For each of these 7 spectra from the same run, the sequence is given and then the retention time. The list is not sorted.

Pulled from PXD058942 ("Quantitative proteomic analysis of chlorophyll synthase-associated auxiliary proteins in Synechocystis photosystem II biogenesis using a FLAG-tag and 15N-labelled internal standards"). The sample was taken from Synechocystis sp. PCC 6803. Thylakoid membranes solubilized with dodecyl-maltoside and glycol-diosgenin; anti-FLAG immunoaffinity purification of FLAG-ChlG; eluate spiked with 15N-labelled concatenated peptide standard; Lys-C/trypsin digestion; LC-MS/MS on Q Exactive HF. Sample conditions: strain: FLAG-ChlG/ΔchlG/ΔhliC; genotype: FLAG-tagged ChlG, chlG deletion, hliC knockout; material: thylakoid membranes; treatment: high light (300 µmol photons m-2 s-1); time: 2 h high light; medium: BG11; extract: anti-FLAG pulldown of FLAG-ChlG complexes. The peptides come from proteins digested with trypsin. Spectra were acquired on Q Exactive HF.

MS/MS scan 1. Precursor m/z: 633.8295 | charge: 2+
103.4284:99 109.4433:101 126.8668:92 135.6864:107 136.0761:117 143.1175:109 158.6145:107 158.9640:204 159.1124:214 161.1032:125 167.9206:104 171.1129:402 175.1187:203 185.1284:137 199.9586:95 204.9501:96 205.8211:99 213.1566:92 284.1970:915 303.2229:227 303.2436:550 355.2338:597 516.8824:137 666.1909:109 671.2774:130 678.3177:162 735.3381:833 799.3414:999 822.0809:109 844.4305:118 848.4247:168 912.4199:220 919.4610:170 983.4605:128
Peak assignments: {"y1 +R": 175.1187, "y5": 671.2774, "y7 +GA": 799.3414, "y8 +I": 912.4199, "y9 +A": 983.4605, "b2 +GI": 171.1129, "b3 +I": 284.1970, "b4 +A": 355.2338, "y6-CH4SO": 678.3177, "y7-CH4SO": 735.3381, "y8-CH4SO": 848.4247, "y9-CH4SO": 919.4610, "a2": 143.1175, "internal IA": 185.1284, "imm(Y)": 136.0761}
First choice: GIIAIGAYAM[Oxidation]DR - secure
Recorded at 48.2 min

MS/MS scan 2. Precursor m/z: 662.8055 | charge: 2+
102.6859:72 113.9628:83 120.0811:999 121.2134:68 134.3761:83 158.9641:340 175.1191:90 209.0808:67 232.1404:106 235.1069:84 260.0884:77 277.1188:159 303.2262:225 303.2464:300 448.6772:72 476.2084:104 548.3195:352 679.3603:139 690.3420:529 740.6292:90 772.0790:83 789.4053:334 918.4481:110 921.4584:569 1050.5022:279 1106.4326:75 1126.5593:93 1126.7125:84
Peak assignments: {"y1 +R": 175.1191, "y2 +G": 232.1404, "y4 +ED": 476.2084, "y6 +TL": 690.3420, "y7 +V": 789.4053, "y8 +E": 918.4481, "b3 +GSD": 260.0884, "internal FE": 277.1188, "imm(F)": 120.0811}
First choice: GSDFEVTLEDGR - secure
Looks chimeric with: AGFEGGQMPLYR/2 at m/z 663.32, with y4 548.3195, y5 679.3603, y8 921.4584, y9 1050.5022
Recorded at 46.0 min

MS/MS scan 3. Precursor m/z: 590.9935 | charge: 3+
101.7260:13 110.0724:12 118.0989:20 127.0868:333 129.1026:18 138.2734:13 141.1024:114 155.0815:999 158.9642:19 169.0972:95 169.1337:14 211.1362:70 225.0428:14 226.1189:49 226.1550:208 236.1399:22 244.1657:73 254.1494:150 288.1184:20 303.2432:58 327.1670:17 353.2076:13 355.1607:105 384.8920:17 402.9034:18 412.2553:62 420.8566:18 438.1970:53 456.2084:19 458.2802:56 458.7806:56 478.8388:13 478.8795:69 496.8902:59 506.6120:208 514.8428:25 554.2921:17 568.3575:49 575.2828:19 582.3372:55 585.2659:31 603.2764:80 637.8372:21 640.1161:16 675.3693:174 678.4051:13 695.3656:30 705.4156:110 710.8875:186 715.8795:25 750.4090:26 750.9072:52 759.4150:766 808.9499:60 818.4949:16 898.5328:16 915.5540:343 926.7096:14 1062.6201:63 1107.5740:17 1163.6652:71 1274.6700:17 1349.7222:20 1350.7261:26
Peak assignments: {"y2 +PK": 244.1657, "y4 +PA": 412.2553, "y5 +R": 568.3575, "y6 +H": 705.4156, "y6++": 353.2076, "y7 +I": 818.4949, "y8 +P": 915.5540, "y8++": 458.2802, "y9 +F": 1062.6201, "y10 +T": 1163.6652, "y10++": 582.3372, "y12 +GE": 1349.7222, "y12++": 675.3693, "y13++ +A": 710.8875, "y14++ +P": 759.4150, "y14+++": 506.6120, "y15++ +V": 808.9499, "b2 +GP": 155.0815, "b3 +V": 254.1494, "y1-H2O": 129.1026, "y8-NH3": 898.5328, "y14-H2O++": 750.4090, "y14-NH3++": 750.9072, "b3-H2O": 236.1399, "a2": 127.0868, "a3": 226.1550, "internal PA-CO": 141.1024, "internal PA": 169.0972, "internal PAG": 226.1189, "internal GET": 288.1184, "internal PAGE": 355.1607, "internal PAGET": 456.2084, "internal PAGETF": 603.2764, "imm(H)": 110.0724, "y8++ M+1": 458.7806, "y12 M+1": 1350.7261}
First choice: GPVPAGETFPIHRPAPK - secure
Recorded at 33.9 min

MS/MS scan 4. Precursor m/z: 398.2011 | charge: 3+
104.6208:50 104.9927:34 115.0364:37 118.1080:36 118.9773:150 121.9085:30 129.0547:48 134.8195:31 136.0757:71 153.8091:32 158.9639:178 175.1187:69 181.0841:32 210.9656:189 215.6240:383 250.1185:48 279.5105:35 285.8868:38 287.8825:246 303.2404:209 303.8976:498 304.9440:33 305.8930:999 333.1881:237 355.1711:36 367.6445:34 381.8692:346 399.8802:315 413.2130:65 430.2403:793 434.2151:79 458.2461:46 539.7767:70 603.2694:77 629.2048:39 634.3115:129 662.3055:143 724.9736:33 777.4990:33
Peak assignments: {"y1 +R": 175.1187, "y3 +GT": 333.1881, "y4 +P": 430.2403, "y4++": 215.6240, "y8++": 458.2461, "y9++ +Y": 539.7767, "b3 +NYR": 434.2151, "b5 +PM": 662.3055, "y4-NH3": 413.2130, "a2": 250.1185, "a5": 634.3115, "imm(Y)": 136.0757}
First choice: NYRPMTPGTR - secure
Recorded at 25.3 min

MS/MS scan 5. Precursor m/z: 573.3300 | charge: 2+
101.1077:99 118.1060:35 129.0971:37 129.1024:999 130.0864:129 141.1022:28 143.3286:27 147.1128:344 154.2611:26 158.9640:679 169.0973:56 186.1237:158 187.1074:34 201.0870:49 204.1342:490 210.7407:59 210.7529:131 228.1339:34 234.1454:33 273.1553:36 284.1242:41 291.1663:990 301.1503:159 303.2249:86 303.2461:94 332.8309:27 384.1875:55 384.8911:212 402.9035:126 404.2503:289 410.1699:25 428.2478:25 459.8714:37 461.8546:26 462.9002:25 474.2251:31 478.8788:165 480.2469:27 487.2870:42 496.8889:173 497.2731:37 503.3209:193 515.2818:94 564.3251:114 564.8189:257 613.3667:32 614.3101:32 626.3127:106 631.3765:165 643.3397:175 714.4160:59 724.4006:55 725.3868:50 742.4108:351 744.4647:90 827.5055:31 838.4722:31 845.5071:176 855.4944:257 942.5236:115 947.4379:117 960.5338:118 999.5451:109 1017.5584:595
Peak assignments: {"y1 +K": 147.1128, "y2 +G": 204.1342, "y3 +S": 291.1663, "y4 +I": 404.2503, "y5 +V": 503.3209, "y6 +Q": 631.3765, "y7 +I": 744.4647, "y8 +T": 845.5071, "y9 +D": 960.5338, "y10 +G": 1017.5584, "b2 +KG": 186.1237, "b3 +D": 301.1503, "b5 +TI": 515.2818, "b6 +Q": 643.3397, "b7 +V": 742.4108, "b8 +I": 855.4944, "b8++": 428.2478, "b9 +S": 942.5236, "b10 +G": 999.5451, "y1-H2O": 129.1024, "y1-NH3": 130.0864, "y2-NH3": 187.1074, "y6-H2O": 613.3667, "y8-H2O": 827.5055, "b2-NH3": 169.0973, "b3-NH3": 284.1242, "b4-H2O": 384.1875, "b5-H2O": 497.2731, "b6-NH3": 626.3127, "b7-H2O": 724.4006, "b7-NH3": 725.3868, "b8-NH3": 838.4722, "a1": 101.1077, "a3": 273.1553, "a5": 487.2870, "a7": 714.4160, "parent-H2O++": 564.3251, "parent-NH3++": 564.8189, "internal QV": 228.1339}
First choice: KGDTIQVISGK - secure
Recorded at 29.0 min

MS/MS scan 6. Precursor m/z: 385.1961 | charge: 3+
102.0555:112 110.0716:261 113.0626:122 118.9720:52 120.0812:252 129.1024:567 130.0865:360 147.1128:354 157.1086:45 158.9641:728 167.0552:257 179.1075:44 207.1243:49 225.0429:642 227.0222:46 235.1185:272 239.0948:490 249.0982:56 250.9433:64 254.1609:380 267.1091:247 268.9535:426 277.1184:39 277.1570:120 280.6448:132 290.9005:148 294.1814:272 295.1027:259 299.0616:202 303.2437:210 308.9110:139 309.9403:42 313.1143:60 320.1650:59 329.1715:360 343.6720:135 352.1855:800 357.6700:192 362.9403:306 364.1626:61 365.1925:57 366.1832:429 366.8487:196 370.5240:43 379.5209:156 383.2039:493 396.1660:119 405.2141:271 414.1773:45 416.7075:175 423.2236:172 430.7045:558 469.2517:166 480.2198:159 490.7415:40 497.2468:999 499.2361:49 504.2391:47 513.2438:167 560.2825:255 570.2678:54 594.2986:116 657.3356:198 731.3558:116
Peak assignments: {"y1 +K": 147.1128, "y2 +F": 294.1814, "y3 +E": 423.2236, "y4 +H": 560.2825, "y4++": 280.6448, "y5 +P": 657.3356, "y5++": 329.1715, "y8++ +PEN": 499.2361, "b2 +RP": 254.1609, "b3 +E": 383.2039, "b4 +N": 497.2468, "b5 +P": 594.2986, "b6 +H": 731.3558, "b6++": 366.1832, "b7++ +E": 430.7045, "b8++ +F": 504.2391, "y1-H2O": 129.1024, "y1-NH3": 130.0865, "y2-NH3": 277.1570, "y3-H2O": 405.2141, "y5-H2O++": 320.1650, "b3-H2O": 365.1925, "b4-NH3": 480.2198, "b6-NH3++": 357.6700, "a4": 469.2517, "parent-NH3+++": 379.5209, "internal PH-CO": 207.1243, "internal PH": 235.1185, "internal HE-H2O": 249.0982, "internal HE": 267.1091, "internal EF": 277.1184, "internal PHE": 364.1626, "internal HEF-H2O": 396.1660, "internal HEF": 414.1773, "imm(E)": 102.0555, "imm(H)": 110.0716, "imm(F)": 120.0812}
First choice: RPENPHEFK - secure
Recorded at 21.7 min

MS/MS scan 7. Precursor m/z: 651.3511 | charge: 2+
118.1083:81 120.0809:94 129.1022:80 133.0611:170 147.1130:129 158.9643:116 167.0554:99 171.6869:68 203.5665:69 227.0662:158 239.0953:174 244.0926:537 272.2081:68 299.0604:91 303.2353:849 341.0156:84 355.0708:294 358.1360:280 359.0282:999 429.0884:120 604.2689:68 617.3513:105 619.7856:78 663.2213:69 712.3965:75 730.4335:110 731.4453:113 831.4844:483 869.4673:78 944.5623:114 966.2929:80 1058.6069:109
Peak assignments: {"y1 +K": 147.1130, "y5": 617.3513, "y6 +I": 730.4335, "y7 +T": 831.4844, "y8 +L": 944.5623, "y9 +N": 1058.6069, "b2 +DQ": 244.0926, "b3 +N": 358.1360, "y1-H2O": 129.1022, "b2-NH3": 227.0662}
First choice: DQNLTIEELVK - secure
Recorded at 56.5 min